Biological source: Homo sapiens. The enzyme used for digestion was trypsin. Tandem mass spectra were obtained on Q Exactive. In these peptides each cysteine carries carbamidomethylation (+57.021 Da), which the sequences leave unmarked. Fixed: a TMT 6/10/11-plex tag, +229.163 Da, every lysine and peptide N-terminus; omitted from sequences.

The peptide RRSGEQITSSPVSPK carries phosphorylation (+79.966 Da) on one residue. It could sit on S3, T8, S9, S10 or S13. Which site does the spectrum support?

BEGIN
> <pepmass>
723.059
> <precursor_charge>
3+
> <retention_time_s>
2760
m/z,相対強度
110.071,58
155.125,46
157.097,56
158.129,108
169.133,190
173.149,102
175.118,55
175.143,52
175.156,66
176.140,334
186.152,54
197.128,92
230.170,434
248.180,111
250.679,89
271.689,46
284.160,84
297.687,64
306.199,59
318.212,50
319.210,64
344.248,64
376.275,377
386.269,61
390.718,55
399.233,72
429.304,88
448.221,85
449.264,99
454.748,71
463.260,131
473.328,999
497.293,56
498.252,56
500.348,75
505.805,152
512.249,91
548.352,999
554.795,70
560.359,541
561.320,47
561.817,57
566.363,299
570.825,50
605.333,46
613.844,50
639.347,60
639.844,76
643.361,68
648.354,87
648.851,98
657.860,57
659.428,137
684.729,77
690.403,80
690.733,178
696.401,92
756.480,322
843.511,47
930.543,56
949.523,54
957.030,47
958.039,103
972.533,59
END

Site: S3. Peptide: RRS(+79.97)GEQITSSPVSPK. The site that agrees with b5^2 at 448.221 and b6^2 at 512.249 is S3 and not T8. Ion evidence (b5^2 at 448.221, b6^2 at 512.249 and y7 at 930.543) fits S3, not S9. ion(s): b5^2 at 448.221, b6^2 at 512.249 and y7 at 930.543 | fits: S3 | does not fit: S10.

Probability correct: 99%
Assignments: whole tag (230.17), b2^2 (271.69), int(SPV) (284.16), b3-H3PO4^2 (306.20), y1 (376.28), b1 (386.27), b5-H3PO4^2 (399.23), b5^2 (448.22), b6-H3PO4^2 (463.26), y2 (473.33), b6^2 (512.25), y3 (560.36), b9-H3PO4^2 (613.84), y4 (659.43), p-H3PO4^3 (690.40), p-H3PO4^3 isotope (690.73), y5 (756.48), y6 (843.51), y7 (930.54)